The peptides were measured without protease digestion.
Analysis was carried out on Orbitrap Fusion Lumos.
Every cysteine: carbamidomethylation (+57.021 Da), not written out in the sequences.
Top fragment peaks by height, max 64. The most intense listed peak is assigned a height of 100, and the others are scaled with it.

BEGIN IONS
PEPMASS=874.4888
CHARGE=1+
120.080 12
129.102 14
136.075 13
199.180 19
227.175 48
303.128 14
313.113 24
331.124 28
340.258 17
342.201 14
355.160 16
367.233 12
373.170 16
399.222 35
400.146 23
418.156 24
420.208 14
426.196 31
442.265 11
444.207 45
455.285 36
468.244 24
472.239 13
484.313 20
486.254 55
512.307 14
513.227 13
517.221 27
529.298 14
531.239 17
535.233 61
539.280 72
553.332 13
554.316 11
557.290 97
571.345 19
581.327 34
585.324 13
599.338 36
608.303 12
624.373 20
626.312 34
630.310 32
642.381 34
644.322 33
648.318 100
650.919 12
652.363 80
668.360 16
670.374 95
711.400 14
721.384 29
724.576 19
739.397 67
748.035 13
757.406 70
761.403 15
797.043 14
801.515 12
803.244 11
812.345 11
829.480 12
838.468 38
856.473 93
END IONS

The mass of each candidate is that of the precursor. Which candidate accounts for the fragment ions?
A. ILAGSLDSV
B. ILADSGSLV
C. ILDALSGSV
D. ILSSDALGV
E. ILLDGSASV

E fits best. Matched b and y ions per candidate: 6 for A, 6 for B, 6 for C, 4 for D and 11 for E.

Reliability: 0.99
Marked peaks: 420.208 -> y5, 535.233 -> y6 +D, 648.318 -> y7 +L, 761.403 -> y8 +L, 227.175 -> b2 +IL, 340.258 -> b3 +L, 455.285 -> b4 +D, 512.307 -> b5 +G, 599.338 -> b6 +S, 670.374 -> b7 +A, 757.406 -> b8 +S, 517.221 -> y6-H2O, 630.310 -> y7-H2O, 581.327 -> b6-H2O, 652.363 -> b7-H2O, 739.397 -> b8-H2O, 199.180 -> a2, 484.313 -> a5, 571.345 -> a6, 642.381 -> a7, 856.473 -> precursor-H2O, 303.128 -> internal-GSAS, 331.124 -> internal-DGSA, 342.201 -> internal-LLD, 373.170 -> internal-LDGS, 399.222 -> internal-LLDG